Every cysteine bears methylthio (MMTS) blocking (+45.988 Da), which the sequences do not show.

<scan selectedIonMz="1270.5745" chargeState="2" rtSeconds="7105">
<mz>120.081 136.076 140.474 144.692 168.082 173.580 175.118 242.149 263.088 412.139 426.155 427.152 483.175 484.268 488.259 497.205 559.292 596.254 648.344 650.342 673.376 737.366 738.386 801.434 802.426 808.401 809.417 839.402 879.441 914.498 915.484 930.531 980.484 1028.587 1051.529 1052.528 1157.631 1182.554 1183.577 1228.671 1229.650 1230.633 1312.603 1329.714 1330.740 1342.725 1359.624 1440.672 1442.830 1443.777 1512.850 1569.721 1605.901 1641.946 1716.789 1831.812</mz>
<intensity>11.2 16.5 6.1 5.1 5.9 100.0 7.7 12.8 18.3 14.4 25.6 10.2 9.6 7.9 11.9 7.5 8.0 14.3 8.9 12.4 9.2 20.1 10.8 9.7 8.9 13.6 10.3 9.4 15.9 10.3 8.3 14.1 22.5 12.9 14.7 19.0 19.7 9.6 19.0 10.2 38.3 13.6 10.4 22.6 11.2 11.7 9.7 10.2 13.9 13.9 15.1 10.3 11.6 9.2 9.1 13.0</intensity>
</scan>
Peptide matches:
1. LCYVALDFEQEMATAASSSSLEK with an M+1 precursor - 45%
2. LCYVALDFEQ[+0.9840]EMATAASSSSLEK - 35%
A deamidated peptide is hard to tell from a heavier isotope of the unmodified one.
Fragment ions (first sequence): y6+ at 650.34, y7+ +S at 737.37, y8+ +A at 808.40, y9+ +A at 879.44, y10+ +T at 980.48, y11+ +A at 1051.53, y12+ +M at 1182.55, b2+ +LC at 263.09, b3+ +Y at 426.16, b5+ +VA at 596.25, internal CYV at 412.14, internal CYVA at 483.18, imm F at 120.08, imm Y at 136.08, y11+ M+1 at 1052.53

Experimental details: The specimen is from Mus musculus. Sample conditions: material: lacrimal gland; strain: NOR/LtJ (NOD-derived); health: Sjögren's disease model (dry eye); time: 38 weeks of age; extract: urea lysate, S-Trap tryptic digest. Protease for the digest: trypsin. Fragment spectra were generated by HCD and measured on Orbitrap Fusion ETD.